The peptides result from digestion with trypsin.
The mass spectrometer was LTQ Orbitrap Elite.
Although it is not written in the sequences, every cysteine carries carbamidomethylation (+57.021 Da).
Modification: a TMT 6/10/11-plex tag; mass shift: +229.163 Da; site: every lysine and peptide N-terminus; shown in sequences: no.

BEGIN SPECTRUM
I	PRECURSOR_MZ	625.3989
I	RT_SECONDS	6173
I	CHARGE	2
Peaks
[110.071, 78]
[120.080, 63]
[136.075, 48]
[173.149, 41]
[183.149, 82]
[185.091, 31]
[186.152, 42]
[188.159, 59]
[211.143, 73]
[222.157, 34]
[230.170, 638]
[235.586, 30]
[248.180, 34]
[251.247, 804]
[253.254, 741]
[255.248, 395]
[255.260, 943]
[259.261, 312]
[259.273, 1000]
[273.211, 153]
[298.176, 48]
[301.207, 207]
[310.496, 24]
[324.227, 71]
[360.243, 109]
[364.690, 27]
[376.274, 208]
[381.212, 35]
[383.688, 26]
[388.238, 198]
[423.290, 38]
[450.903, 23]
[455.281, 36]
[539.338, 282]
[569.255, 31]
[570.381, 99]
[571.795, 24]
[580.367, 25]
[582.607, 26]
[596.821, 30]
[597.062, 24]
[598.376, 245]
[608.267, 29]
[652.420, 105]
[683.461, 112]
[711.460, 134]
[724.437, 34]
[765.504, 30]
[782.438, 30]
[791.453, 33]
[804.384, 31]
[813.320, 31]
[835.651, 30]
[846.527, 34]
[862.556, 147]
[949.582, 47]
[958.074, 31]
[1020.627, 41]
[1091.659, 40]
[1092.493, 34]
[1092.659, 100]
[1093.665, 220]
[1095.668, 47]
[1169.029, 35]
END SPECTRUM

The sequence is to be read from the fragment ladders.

Charge 2+ and m/z 625.3989 put the neutral mass of the precursor at 1248.783 Da.

From a start of water plus a proton (19.018), the y ions read from the C-terminal end:
y1 376.274: +357.256 = K(+229.16)
y2 539.338: +163.064 = Y
y3 652.420: +113.082 = L/I
y4 765.504: +113.084 = L/I
y5 862.556: +97.052 = P
y6 949.582: +87.026 = S
Spacing between the final y ion and MH+: 300.21 = A with the terminal +229.16

b series from the N-terminal end, starting value H+ (1.007):
b1 301.207: +300.200 = A with the terminal +229.16
b2 388.238: +87.031 = S
b4 598.376: +210.138 = a gap that fits L/I + P (order open)
b5 711.460: +113.084 = L/I
Subtracting water and the last b ion from MH+: 520.32 = a gap that fits K(+229.16) + Y (order open)

The peptide ASPLLYK is the match, with a theoretical mass of 1248.785 Da. The ladders do not distinguish L from I.

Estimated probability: 0.99
Assigned peaks: {"whole tag": 230.170, "y2": 539.338, "b4": 598.376, "y1": 376.274, "b1": 301.207, "b2": 388.238, "a1": 273.211, "y5": 862.556, "b5": 711.460, "a5": 683.461, "a2": 360.243, "y3": 652.420, "a4": 570.381, "PLL internal": 324.227, "SPL internal": 298.176, "immonium Y": 136.075, "y6": 949.582, "y4": 765.504, "b4-H2O": 580.367}